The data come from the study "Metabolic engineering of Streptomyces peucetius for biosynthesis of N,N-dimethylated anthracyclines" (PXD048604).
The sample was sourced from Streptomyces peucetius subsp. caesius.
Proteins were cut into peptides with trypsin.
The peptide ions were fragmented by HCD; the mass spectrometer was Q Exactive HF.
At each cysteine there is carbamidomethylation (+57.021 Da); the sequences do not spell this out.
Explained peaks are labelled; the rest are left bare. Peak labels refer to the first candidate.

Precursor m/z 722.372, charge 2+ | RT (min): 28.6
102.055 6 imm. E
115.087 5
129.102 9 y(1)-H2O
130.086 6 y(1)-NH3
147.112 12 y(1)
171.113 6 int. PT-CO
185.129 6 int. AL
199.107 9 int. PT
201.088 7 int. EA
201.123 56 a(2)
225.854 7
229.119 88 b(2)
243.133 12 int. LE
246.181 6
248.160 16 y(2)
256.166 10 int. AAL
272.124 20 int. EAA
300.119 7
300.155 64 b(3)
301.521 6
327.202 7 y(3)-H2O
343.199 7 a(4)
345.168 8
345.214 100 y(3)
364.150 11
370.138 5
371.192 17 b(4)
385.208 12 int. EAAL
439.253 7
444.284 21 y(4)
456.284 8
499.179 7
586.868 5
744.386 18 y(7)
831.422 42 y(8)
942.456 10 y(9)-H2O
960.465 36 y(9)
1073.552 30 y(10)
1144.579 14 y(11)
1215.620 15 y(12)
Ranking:
* VEAALESGQDVPTK [confident]
Chemical formula: C61H102N16O24 | Calculated monoisotopic mass: 1442.7253 Da | Matched intensity: 89% | Cleavages seen: 10 of 13 | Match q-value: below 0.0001 | Precursor neutral mass: 1442.729 Da | Order taken from the database: V1-E2, G8-D10